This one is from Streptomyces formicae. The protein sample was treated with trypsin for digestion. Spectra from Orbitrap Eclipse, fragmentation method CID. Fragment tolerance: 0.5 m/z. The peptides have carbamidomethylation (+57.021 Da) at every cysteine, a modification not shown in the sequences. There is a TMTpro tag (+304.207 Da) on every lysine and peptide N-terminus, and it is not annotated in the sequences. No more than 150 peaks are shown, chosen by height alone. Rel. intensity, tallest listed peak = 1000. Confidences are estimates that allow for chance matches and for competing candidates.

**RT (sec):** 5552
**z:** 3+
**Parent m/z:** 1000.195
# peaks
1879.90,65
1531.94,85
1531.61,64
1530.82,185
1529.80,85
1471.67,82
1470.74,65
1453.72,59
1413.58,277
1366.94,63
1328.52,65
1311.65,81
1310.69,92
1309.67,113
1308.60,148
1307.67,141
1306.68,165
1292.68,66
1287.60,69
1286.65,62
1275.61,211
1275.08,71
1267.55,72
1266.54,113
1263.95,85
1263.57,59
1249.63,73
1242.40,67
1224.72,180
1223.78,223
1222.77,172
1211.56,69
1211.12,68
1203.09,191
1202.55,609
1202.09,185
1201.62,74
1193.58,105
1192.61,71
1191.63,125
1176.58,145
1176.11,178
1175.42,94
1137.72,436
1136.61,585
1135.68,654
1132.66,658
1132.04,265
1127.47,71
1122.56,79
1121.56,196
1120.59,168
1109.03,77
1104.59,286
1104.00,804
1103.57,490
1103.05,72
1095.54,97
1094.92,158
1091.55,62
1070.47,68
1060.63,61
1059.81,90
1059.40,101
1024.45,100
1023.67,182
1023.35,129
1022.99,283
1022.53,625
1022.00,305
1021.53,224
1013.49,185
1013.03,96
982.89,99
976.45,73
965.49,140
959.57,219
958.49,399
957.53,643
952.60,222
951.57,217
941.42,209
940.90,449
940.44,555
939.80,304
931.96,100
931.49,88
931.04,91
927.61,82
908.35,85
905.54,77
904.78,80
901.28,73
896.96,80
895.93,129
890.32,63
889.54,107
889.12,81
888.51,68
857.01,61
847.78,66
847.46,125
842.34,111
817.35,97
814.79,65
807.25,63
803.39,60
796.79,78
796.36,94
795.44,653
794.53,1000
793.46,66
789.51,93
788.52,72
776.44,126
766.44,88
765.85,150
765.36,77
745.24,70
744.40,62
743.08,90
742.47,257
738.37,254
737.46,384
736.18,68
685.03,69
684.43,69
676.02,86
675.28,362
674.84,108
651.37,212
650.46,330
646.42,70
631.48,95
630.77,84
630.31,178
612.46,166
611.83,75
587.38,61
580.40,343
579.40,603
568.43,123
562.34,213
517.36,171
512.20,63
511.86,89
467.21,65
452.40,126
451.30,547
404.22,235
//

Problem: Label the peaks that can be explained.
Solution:
mz,ion
451.30,y1 +K
579.40,y2 +Q
650.46,y3 +A
737.46,y4 +S
794.53,y5 +G
957.53,y6 +Y
1120.59,y7 +Y
1191.63,y8 +A
1306.68,y9 +D
889.12,y13++
404.22,b1 +V
517.36,b2 +I
788.52,b5 +LGT
951.57,b6 +Y
1022.53,b7 +A
1135.68,b8 +L
1222.77,b9 +S
1366.94,b11 +SG
1529.80,b12 +Y
765.36,b12++
847.46,b13++ +Y
940.44,b15++ +DA
1022.00,b16++ +Y
1103.05,b17++ +Y
1132.04,b18++ +G
1175.42,b19++ +S
562.34,y2-NH3
776.44,y5-H2O
612.46,b3-H2O
931.04,b15-H2O++
1201.62,b20-H2O++
452.40,y1 isotope
795.44,y5 isotope
958.49,y6 isotope
1136.61,b8 isotope
1192.61,y8 isotope
1307.67,y9 isotope

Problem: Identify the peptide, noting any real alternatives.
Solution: VILGTYALSSGYYDAYYGSAQK - 99%